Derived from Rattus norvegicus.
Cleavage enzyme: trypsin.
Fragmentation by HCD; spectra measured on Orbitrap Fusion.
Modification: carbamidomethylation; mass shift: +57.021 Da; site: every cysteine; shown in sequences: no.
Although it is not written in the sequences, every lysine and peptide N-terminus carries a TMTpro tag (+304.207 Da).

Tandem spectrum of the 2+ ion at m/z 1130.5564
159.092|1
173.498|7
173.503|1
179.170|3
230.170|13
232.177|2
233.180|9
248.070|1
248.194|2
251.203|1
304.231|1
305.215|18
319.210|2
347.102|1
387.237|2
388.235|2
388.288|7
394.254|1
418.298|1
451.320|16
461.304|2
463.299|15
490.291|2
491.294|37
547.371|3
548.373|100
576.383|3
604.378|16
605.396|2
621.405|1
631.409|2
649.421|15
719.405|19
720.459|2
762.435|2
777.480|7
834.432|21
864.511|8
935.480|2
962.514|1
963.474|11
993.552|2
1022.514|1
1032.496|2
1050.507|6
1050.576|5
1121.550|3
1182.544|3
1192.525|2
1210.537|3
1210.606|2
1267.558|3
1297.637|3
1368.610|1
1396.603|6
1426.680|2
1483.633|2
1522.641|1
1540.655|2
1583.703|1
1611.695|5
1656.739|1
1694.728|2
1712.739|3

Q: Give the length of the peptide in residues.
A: The peptide has 15 residues.

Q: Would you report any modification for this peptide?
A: No, there is none to report.

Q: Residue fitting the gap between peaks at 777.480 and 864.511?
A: The gap is 87.031, which matches serine (S), residue mass 87.032.

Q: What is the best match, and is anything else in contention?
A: WIDDESCGESGATPK - high, 99%

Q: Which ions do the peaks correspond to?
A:
mz,ion
159.092,immonium W
248.070,internal SC
305.215,intact tag
347.102,internal CGE
451.320,y1
463.299,a1
491.294,b1
548.373,y2
576.383,a2
604.378,b2
631.409,y3-H2O
649.421,y3
719.405,b3
720.459,y4
777.480,y5
834.432,b4
864.511,y6
935.480,a5
963.474,b5
993.552,y7
1022.514,a6
1032.496,b6-H2O
1050.507,b6
1050.576,y8
1121.550,p-H2O++
1182.544,a7
1192.525,b7-H2O
1210.537,b7
1210.606,y9
1267.558,b8
1297.637,y10
1368.610,a9
1396.603,b9
1426.680,y11
1483.633,b10
1522.641,b11-H2O
1540.655,b11
1583.703,a12
1611.695,b12
1656.739,y13
1694.728,b13-H2O
1712.739,b13